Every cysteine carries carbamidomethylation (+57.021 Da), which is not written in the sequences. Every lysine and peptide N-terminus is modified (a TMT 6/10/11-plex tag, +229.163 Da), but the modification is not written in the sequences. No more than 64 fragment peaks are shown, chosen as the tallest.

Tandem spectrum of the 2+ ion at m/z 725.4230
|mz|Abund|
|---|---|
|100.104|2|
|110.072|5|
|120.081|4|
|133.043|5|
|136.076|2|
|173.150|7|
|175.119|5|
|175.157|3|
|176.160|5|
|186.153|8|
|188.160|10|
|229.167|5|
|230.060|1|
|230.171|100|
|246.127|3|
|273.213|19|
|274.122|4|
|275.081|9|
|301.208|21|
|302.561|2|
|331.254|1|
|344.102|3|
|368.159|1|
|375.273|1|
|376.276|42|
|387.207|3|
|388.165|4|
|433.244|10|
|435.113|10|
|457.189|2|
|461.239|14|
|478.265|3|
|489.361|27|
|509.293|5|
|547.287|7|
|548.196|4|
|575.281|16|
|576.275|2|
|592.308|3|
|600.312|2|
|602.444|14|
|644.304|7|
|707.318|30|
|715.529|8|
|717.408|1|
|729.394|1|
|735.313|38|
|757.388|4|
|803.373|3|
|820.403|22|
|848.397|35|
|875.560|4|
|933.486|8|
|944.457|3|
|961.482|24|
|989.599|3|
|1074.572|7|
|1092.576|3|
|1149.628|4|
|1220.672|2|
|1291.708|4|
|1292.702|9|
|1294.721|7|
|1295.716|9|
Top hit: ACNCLLLK (0.99)
PTMs: only the fixed ones; Formula: C57[13C]8H114N14[15N]2O16S2; Theoretical neutral mass: 1448.8249 Da; Precursor error: +4.5 ppm; Matched intensity: 79%; Backbone bonds with an ion: 7 of 7; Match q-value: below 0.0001; Measured neutral mass: 1448.831 Da; Order not shown by the fragments: none
Fragment assignments:
- whole tag, 230.171
- y1, 376.276
- b4, 735.313
- b5, 848.397
- a4, 707.318
- y2, 489.361
- b6, 961.482
- a5, 820.403
- b1, 301.208
- a1, 273.213
- b3, 575.281
- y3, 602.444
- b2, 461.239
- int(CNC), 435.113
- a2, 433.244
- int(CN), 275.081
- a6, 933.486
- y4, 715.529
- b7, 1074.572
- a3, 547.287
- Imm-C(cam), 133.043
- y5, 875.560
- int(CL), 274.122
- int(NCL), 388.165
- int(CNCL), 548.196
- y7, 1149.628
- b6-NH3, 944.457
- int(CLL), 387.207
- int(CL-CO), 246.127
- y6, 989.599

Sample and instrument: The sample material stems from Mus musculus. Sample conditions: material: skeletal muscle. Digestion of the proteins employed trypsin. Measured on Q Exactive HF.